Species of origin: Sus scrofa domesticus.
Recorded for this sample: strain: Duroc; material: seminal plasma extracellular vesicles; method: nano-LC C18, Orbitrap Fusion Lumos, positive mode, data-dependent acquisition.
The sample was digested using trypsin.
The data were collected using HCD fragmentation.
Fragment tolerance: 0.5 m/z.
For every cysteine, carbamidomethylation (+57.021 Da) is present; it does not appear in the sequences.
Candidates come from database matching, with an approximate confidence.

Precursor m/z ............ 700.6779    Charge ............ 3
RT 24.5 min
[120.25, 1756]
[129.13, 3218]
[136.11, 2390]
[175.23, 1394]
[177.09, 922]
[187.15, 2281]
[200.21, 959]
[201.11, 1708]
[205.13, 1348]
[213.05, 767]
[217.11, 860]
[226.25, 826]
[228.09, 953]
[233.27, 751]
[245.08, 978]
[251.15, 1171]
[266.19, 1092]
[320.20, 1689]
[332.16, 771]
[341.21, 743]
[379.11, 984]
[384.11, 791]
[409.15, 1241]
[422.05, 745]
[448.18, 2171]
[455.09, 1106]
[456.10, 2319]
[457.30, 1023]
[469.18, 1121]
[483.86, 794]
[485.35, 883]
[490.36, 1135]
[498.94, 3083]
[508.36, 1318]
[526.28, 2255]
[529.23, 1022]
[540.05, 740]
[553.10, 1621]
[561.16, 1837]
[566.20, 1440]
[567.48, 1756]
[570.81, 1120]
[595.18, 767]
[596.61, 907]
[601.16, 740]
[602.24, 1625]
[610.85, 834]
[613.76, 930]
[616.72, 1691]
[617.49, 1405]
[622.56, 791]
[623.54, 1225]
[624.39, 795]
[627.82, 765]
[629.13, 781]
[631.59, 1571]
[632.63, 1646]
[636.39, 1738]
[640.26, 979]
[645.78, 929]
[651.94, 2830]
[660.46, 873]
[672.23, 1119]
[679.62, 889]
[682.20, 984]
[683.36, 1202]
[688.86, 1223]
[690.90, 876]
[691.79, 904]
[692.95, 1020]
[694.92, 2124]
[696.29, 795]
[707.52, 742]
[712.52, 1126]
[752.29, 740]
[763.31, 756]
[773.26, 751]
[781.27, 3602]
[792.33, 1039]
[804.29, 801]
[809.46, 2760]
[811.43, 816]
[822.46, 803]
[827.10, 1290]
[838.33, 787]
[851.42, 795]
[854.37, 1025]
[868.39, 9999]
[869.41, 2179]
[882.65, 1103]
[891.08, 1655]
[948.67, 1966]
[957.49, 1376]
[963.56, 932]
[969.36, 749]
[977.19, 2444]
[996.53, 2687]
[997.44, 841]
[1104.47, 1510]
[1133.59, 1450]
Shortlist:
#1 FGDYNKELHKSGYLGSER - near certain
Modifications: none; Chemical formula: C93H138N26O30; Measured neutral mass: 2099.012 Da
Fragment ions: 136.11 Y immonium, 175.23 y1, 177.09 a2, 205.13 b2, 320.20 b3, 448.18 y4, 498.94 y9++, 540.05 y14+++, 561.16 y5, 567.48 y10++, 616.72 b10++, 660.46 b11++, 694.92 p-H2O+++, 752.29 y13++, 763.31 y7-H2O, 781.27 y7, 809.46 y14++, 827.10 b14++, 851.42 y8-NH3, 854.37 b7, 868.39 y8, 869.41 y8 M+1, 891.08 y15++, 948.67 y16++, 963.56 b17++, 977.19 y17++, 996.53 y9, 997.44 y9 M+1, 1104.47 b9, 1133.59 y10